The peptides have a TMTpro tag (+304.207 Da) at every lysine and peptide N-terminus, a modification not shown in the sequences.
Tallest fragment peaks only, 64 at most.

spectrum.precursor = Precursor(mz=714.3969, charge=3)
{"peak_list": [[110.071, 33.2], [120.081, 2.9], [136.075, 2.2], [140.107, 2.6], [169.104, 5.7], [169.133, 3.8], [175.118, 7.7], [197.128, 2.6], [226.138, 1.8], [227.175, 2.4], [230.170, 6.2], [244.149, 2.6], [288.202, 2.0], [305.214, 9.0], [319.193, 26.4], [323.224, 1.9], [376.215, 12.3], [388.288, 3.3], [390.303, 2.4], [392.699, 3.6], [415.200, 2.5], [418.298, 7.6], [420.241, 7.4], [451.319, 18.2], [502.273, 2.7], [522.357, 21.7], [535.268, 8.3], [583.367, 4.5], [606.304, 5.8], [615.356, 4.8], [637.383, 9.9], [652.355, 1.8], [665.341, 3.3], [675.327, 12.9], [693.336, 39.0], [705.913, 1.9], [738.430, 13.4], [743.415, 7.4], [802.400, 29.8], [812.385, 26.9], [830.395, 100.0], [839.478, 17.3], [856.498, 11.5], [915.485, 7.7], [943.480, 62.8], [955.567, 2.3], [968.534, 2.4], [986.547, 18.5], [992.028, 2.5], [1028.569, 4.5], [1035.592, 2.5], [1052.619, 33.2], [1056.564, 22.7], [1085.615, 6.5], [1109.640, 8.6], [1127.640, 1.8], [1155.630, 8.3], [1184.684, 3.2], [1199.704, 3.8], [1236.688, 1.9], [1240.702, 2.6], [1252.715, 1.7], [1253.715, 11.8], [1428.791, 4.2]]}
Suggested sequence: N(+0.98)DASHLLVFTTDAK [99%]
PTMs: deamidation on N1 | Elemental formula: C83[13C]14H155N19[15N]4O30 | Theoretical neutral mass: 2140.1661 Da | Precursor mass error: +1.3 ppm | Intensity explained: 74% | Bond coverage: 13 of 13 | Precursor neutral mass: 2140.169 Da | Residues whose order the peaks leave open: none
Peaks accounted for:
- 110.071: H immonium
- 120.081: F immonium
- 227.175: internal LL
- 305.214: cleaved tag
- 319.193: y3²⁺
- 420.241: b1
- 451.319: y1
- 522.357: y2
- 535.268: b2
- 606.304: b3
- 637.383: y3
- 665.341: a4
- 675.327: b4-H2O
- 693.336: b4
- 738.430: y4
- 802.400: a5
- 812.385: b5-H2O
- 830.395: b5
- 839.478: y5
- 915.485: a6
- 943.480: b6
- 968.534: y6-H2O
- 986.547: y6
- 1028.569: a7
- 1056.564: b7
- 1085.615: y7
- 1127.640: a8
- 1155.630: b8

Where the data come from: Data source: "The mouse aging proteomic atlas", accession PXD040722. Sampled organism(s): Mus musculus. Recorded for this sample: strain: C57BL/6J; genotype: wild type; mixed in run: ages 6, 15, 24 and 30 months. Proteins were digested with trypsin. The spectra were recorded on Orbitrap Fusion Lumos.